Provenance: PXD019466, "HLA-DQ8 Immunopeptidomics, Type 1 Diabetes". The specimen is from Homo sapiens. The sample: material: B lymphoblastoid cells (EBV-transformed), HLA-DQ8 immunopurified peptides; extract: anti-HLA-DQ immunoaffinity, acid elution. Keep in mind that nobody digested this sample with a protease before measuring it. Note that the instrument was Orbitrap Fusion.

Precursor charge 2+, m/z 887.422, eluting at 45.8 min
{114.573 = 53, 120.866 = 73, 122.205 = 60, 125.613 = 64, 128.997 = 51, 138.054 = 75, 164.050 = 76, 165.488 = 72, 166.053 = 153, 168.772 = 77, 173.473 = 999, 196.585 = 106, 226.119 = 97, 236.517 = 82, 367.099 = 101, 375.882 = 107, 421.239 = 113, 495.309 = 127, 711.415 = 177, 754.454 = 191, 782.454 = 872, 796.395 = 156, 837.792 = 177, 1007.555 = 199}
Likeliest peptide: RAPLTATAPQLDDEEM(+15.99)
How sure: probable
Could also be: none in contention
PTMs: oxidation on M16
Molecular formula: C73H120N20O29S
Calculated mass: 1772.8251 Da
Share of listed intensity explained: 41%
Bond coverage: 4 of 15
Source protein: Marginal zone B- and B1-cell-specific protein (MZB1, Q8WU39)
Location: 24-39
Measured neutral mass: 1772.829 Da
Order taken from the database: R1-T7, P9-Q10, L11-E15
Annotation:
{114.573 = 53 "?", 120.866 = 73 "?", 122.205 = 60 "?", 125.613 = 64 "?", 128.997 = 51 "?", 138.054 = 75 "?", 164.050 = 76 "?", 165.488 = 72 "?", 166.053 = 153 "y1", 168.772 = 77 "?", 173.473 = 999 "?", 196.585 = 106 "?", 226.119 = 97 "?", 236.517 = 82 "?", 367.099 = 101 "?", 375.882 = 107 "?", 421.239 = 113 "?", 495.309 = 127 "?", 711.415 = 177 "b7", 754.454 = 191 "a8", 782.454 = 872 "b8", 796.395 = 156 "b15-17^2", 837.792 = 177 "?", 1007.555 = 199 "b10"}